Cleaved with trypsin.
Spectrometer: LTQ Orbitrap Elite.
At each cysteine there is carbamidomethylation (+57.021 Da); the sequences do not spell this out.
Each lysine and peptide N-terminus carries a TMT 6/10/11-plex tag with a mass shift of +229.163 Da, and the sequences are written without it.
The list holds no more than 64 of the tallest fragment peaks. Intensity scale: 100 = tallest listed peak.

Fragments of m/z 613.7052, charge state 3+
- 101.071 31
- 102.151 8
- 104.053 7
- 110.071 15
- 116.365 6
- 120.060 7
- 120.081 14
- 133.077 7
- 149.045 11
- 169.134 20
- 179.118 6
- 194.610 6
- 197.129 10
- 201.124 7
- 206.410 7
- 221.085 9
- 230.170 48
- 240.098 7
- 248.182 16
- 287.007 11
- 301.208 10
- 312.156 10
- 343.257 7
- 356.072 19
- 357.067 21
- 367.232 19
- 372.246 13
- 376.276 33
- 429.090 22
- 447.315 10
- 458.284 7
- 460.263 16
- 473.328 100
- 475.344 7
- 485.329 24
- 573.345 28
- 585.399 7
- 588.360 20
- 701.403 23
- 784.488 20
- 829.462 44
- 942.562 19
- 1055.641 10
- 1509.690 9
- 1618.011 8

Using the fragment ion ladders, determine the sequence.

The neutral mass calculated from the precursor m/z 613.7052 and charge 3+ is 1838.094 Da.

y-ion series, C-terminus onward, starting at 19.018 (water plus a proton):
y1 376.276: +357.258 = K(+229.16)
y2 473.328: +97.052 = P
y3 588.360: +115.032 = D
y5 784.488: +196.128 = a gap, perhaps P + V
Delta mass, final y ion to intact peptide (MH+): 1054.61 = an open gap

b series | from N-terminus | start H+ (1.007):
b2 460.263: +459.256 = a gap, perhaps E + T, or M + V, after taking off the terminal +229.16
b3 573.345: +113.082 = L/I
b4 701.403: +128.058 = Q
b5 829.462: +128.059 = Q
b6 942.562: +113.100 = L/I
b7 1055.641: +113.079 = L/I

The steps fix {459.256}LQQLL{196.128}DPK, where a mass stands for residues that they leave open. Mass does not tell L from I, so L stands for either.

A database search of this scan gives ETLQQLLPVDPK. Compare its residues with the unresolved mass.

459.256 Da is (+229.16)-ET, whose residues add up to 459.253.
196.128 Da is PV, whose residues add up to 196.121.
The peptide's calculated mass is 1838.092 Da.

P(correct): 99%
Identified fragments: [(101.071, "imm(Q)"), (169.134, "internal PV-CO"), (197.129, "internal PV"), (230.170, "cleaved tag"), (312.156, "internal PVD"), (376.276, "y1"), (460.263, "b2"), (473.328, "y2"), (573.345, "b3"), (588.360, "y3"), (701.403, "b4"), (784.488, "y5"), (829.462, "b5"), (942.562, "b6"), (1055.641, "b7")]